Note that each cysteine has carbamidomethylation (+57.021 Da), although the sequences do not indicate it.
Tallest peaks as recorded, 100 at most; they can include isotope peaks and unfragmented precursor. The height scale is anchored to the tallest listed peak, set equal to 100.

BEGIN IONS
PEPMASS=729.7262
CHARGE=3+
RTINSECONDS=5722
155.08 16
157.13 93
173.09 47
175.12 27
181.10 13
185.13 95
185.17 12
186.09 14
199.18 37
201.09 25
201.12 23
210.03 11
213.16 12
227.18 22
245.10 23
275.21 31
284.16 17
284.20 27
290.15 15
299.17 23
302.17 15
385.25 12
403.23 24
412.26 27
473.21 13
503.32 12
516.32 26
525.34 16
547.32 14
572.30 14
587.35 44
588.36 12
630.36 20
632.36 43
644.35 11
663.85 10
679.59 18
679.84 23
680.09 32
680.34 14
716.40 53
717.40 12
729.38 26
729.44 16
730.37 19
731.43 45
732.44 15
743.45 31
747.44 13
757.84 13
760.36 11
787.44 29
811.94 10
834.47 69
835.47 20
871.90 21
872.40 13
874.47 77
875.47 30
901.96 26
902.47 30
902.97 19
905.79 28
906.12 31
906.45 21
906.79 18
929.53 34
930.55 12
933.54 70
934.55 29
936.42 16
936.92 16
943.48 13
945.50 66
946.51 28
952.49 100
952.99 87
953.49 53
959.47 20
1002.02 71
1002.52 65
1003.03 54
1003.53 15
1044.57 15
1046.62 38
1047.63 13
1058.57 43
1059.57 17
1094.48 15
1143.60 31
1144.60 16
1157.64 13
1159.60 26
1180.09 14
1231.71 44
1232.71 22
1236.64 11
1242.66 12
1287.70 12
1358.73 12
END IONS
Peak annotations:
ion	m/z
y1	175.12
y2	290.15
y3	403.23
y4	516.32
y5	587.35
y6	716.40
y7	787.44
y8	874.47
y9	945.50
y10	1044.57
y11	1159.60
y12	1287.70
y12(2+)	644.35
y13	1358.73
y17(2+)	901.96
y18(2+)	952.49
y19(2+)	1002.02
y20(2+)	1058.57
b2	185.13
b3	284.20
b4	385.25
b11	1143.60
b11(2+)	572.30
b12	1242.66
y18-18(2+)	943.48
a2	157.13
int(AE-28)	173.09
int(LV-28)	185.17
int(LL-28)	199.18
int(AE)	201.09
int(VT)	201.12
int(LV)	213.16
int(LL)	227.18
y5 13C	588.36
y6 13C	717.40
y8 13C	875.47
y17(2+) 13C	902.47
y17(2+) 13C2	902.97
y9 13C	946.51
y18(2+) 13C	952.99
y18(2+) 13C2	953.49
y19(2+) 13C	1002.52
y19(2+) 13C2	1003.03
y19(2+) 13C3	1003.53
b11 13C	1144.60
Possible sequences:
1. ALVTSDELAKDVASAEALLDR (99%)
Monoisotopic mass: 2186.1430 Da
Intensity explained: 57%
Neutral mass: 2186.157 Da
Specificity: one end was not made by the enzyme
Residues the ladder does not order: S5-L8

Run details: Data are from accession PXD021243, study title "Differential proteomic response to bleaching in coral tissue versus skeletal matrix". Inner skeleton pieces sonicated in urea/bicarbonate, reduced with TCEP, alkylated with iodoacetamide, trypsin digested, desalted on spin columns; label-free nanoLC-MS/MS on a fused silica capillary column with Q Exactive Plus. Sample conditions: organism: Montipora capitata; material: skeletal matrix; treatment: non-bleached. Proteins were subjected to digestion with trypsin. Frag. method: HCD.